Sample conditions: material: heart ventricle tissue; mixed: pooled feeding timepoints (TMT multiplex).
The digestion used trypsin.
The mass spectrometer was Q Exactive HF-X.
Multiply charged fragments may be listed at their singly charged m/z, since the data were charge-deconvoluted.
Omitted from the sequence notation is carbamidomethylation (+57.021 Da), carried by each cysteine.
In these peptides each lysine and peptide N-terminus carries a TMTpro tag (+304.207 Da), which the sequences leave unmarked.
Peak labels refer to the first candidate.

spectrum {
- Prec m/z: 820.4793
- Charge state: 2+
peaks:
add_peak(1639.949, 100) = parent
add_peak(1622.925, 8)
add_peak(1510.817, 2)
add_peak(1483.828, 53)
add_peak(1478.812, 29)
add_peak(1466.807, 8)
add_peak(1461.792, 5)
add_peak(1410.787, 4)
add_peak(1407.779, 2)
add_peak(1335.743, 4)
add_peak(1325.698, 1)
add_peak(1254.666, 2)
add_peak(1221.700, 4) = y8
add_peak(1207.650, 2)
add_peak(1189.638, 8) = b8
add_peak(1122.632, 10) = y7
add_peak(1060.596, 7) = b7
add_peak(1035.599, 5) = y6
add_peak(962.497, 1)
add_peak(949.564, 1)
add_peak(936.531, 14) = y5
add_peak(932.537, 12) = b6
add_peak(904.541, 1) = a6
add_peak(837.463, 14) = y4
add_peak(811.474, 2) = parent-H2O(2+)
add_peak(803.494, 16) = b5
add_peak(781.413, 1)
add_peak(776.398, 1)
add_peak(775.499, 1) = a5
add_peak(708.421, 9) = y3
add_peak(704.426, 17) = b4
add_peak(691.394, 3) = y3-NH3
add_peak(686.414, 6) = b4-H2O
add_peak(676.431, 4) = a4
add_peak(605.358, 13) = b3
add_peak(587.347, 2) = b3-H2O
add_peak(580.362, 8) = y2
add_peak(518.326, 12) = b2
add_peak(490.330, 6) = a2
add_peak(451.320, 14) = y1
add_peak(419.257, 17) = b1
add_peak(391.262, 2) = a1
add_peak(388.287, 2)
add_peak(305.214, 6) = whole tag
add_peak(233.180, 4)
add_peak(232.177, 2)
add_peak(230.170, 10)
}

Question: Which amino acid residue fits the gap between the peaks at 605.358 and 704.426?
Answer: The gap amounts to 99.068; the matching residue is valine (V) at residue mass 99.068.

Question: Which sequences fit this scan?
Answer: {"NVSVVEQEK": "firm, 99%"}

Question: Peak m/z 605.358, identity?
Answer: The peak at m/z 605.358 belongs to b3, i.e. the first 3 residues (NVS), charge 1+.

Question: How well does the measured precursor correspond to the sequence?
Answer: Referenced to the computed m/z of 820.4792, the error is +0.2 ppm.

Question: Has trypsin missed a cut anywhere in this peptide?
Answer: Zero.